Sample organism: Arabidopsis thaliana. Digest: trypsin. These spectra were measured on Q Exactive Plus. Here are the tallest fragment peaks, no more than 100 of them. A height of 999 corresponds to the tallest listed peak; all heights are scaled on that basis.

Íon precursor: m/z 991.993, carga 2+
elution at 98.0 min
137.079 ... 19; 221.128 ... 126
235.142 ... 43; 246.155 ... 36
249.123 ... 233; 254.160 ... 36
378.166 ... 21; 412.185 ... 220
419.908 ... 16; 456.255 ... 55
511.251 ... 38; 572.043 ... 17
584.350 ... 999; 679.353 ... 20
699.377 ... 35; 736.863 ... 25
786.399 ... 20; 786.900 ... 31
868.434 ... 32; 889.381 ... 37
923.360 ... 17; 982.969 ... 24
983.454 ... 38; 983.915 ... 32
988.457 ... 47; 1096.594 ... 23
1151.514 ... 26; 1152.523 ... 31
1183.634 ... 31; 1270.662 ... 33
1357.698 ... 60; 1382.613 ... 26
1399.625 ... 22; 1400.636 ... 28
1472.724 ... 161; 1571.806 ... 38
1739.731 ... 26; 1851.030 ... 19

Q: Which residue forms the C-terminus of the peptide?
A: Lysine, K.

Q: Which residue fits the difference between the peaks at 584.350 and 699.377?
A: Delta = 115.027; match: aspartate (D) (residue mass 115.027).

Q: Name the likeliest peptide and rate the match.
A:
- TFYVN[Deamidated]SSSGNILDPRPSK - 99%

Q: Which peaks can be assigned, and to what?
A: {"584.350": "y5", "249.123": "b2", "412.185": "b3", "1472.724": "y14", "221.128": "a2", "1357.698": "y13", "511.251": "b4", "1571.806": "y15", "254.160": "internal PR", "699.377": "y6", "1270.662": "y12", "786.900": "y15²⁺ 13C", "1183.634": "y11", "1400.636": "b13 13C", "1382.613": "b13-NH3", "736.863": "y14²⁺", "982.969": "p-H2O²⁺", "1096.594": "y10", "1399.625": "b13", "378.166": "internal YVN[Deamidated]", "679.353": "y13²⁺", "786.399": "y15²⁺"}

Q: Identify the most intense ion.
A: Peak m/z 584.350 -> y5: the last 5 residues (PRPSK), charge 1+.

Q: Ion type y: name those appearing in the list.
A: y5, y6, y10, y11, y12, y13, y14 and y15.